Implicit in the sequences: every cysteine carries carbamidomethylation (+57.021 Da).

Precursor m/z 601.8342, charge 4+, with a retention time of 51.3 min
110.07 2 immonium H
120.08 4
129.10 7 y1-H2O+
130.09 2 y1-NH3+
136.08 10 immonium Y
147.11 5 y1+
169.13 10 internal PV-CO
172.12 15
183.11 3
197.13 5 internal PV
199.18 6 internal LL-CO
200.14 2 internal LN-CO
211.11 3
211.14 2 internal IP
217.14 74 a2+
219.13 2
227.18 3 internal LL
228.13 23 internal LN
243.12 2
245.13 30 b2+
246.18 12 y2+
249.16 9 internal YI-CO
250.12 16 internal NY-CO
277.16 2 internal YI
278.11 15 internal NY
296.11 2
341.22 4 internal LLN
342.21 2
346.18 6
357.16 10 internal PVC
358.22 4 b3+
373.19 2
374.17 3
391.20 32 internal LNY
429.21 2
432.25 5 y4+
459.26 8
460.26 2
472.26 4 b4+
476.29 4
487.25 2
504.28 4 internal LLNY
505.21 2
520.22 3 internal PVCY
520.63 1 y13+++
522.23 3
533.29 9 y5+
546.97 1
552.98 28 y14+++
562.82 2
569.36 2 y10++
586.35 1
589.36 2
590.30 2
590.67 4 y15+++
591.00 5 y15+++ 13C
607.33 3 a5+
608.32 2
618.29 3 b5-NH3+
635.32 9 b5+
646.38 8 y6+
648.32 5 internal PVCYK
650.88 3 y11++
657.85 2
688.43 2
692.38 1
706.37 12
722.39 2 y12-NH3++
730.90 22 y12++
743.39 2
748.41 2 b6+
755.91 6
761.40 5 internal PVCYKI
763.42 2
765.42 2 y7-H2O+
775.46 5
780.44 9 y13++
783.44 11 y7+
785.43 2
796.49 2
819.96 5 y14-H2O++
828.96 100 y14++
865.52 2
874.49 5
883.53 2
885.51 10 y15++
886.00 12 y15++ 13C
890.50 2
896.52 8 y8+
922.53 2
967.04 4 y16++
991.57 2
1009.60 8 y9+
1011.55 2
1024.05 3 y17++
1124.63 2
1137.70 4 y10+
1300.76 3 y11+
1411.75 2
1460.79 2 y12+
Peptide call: MLLNYIPVCYKILHLTGEVK (secure)
Modified residues: only the fixed ones
Mass error: +0.8 ppm
Observed mass: 2403.308 Da

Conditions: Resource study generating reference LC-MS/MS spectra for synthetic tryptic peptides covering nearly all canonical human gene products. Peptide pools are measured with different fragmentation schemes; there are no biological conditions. Recorded for this sample: run type: standard. Note that fragmentation was by HCD. The peptides are synthetic standards.